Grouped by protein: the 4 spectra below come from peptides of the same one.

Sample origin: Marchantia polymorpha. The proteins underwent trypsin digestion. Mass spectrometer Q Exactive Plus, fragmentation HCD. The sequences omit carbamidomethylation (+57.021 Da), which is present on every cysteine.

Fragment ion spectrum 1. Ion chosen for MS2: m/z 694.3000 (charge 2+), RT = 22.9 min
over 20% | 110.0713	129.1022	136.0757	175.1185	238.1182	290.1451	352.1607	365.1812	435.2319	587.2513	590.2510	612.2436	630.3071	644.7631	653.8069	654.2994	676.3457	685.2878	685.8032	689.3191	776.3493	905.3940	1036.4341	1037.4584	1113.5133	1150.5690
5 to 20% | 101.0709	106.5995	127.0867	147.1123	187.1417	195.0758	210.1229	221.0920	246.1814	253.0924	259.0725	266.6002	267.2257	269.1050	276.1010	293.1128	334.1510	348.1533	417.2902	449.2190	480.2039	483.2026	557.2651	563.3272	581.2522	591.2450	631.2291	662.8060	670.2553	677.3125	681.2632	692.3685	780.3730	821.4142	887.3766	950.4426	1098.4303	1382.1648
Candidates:
#1 VDHMESVGQDDR [secure]
Labelled peaks:
y1 +R	175.1185
y2 +D	290.1451
y5 +GQD	590.2510
y6 +V	689.3191
y7 +S	776.3493
y8 +E	905.3940
y9 +M	1036.4341
y10^2 +H	587.2513
y11^2 +D	644.7631
b3 +VDH	352.1607
b4 +M	483.2026
b5 +E	612.2436
y8-18	887.3766
b3-18	334.1510
b6-18	681.2632
precursor-18^2	685.2878
internal-DH	253.0924
internal-HM	269.1050
Q immonium	101.0709
H immonium	110.0713
Another precursor seems to contribute: QM[+15.9949]YEEEKPYR/2 at m/z 694.81, with b2 276.1010, y3 435.2319, y4 563.3272, y5 692.3685, y6 821.4142, y8 1113.5133

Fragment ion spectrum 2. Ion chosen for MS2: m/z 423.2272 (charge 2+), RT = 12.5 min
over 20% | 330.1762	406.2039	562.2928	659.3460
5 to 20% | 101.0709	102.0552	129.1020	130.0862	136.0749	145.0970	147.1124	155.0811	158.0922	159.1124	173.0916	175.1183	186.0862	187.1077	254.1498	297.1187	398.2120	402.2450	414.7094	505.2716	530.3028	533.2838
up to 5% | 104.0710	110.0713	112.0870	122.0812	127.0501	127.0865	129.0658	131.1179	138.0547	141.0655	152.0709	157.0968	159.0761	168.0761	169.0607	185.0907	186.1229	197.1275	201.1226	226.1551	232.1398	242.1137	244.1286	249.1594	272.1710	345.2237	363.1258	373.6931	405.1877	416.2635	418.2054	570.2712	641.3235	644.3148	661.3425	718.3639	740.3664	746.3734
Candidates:
#1 VSPGVGSSR [secure]
Labelled peaks:
y1 +R	175.1183
y4 +GSS	406.2039
y5 +V	505.2716
y6 +G	562.2928
y7 +P	659.3460
y7^2	330.1762
y8 +S	746.3734
y8^2	373.6931
b2 +VS	187.1077
y1-17	158.0922
a2	159.1124
precursor-17^2	414.7094
internal-PG-28	127.0865
internal-GV-28	129.1020
internal-PG	155.0811
internal-GV	157.0968
internal-SP	185.0907
internal-SPG	242.1137
internal-VGS	244.1286
internal-PGV	254.1498
R-17 immonium	112.0870
Another precursor seems to contribute: QGQMGAVR/2 at m/z 423.72, with b2 186.0862, y3 345.2237, y4 402.2450, y5 533.2838, y6 661.3425, y7 718.3639

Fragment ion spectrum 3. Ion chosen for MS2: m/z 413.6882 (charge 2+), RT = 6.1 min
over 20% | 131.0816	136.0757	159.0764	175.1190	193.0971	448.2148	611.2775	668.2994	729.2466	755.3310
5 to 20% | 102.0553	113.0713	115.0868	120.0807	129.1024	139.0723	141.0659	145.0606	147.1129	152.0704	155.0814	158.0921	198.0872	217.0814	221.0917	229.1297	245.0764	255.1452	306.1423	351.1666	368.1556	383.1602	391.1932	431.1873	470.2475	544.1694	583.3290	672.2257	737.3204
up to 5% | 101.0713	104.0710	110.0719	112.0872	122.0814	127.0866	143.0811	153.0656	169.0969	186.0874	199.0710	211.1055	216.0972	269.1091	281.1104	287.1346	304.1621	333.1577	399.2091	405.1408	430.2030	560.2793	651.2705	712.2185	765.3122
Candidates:
#1 ASGYGSER [secure]
Labelled peaks:
y1 +R	175.1190
y2 +E	304.1621
y3 +S	391.1932
y4 +G	448.2148
y5 +Y	611.2775
y5^2	306.1423
y6 +G	668.2994
y7 +S	755.3310
b2 +AS	159.0764
b3 +G	216.0972
y1-17	158.0921
y2-17	287.1346
y4-18	430.2030
y4-17	431.1873
y6-17	651.2705
y7-18	737.3204
b2-18	141.0659
b3-18	198.0872
a2	131.0816
internal-SG	145.0606
internal-GY-28	193.0971
internal-SE-18	199.0710
internal-SE	217.0814
internal-GY	221.0917
E immonium	102.0553
R-17 immonium	112.0872
Y immonium	136.0757

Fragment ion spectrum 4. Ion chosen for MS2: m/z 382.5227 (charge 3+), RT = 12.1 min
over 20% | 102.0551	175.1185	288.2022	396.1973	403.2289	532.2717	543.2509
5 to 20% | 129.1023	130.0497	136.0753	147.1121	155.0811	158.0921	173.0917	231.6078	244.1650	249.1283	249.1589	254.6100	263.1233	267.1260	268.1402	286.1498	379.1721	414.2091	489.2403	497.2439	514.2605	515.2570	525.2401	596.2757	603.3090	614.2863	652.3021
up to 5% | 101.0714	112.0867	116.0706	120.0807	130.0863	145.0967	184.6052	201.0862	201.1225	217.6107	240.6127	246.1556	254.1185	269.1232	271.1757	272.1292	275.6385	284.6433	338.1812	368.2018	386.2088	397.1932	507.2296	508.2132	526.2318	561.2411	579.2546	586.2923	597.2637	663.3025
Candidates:
#1 ERQEAEDIR [secure]
Labelled peaks:
y1 +R	175.1185
y2 +I	288.2022
y3 +D	403.2289
y4 +E	532.2717
y5 +A	603.3090
b2 +ER	286.1498
b3 +Q	414.2091
b4 +E	543.2509
b4^2	272.1292
b5 +A	614.2863
y1-17	158.0921
y2-17	271.1757
y4-18	514.2605
b2-18	268.1402
b2-17	269.1232
b3-18	396.1973
b4-18	525.2401
b4-18^2	263.1233
b5-18	596.2757
b5-17	597.2637
a1	102.0551
a4	515.2570
a5	586.2923
internal-EA-28	173.0917
internal-EA	201.0862
Q immonium	101.0714
R-17 immonium	112.0867

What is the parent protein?
J domain-containing protein (AXG93_2189s1230, A0A176WQV3).

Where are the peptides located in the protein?
VSPGVGSSR (60-68), ASGYGSER (69-76), VDHMESVGQDDR (457-468), ERQEAEDIR (539-547).

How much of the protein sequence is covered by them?
38 of 949 residues covered (4%).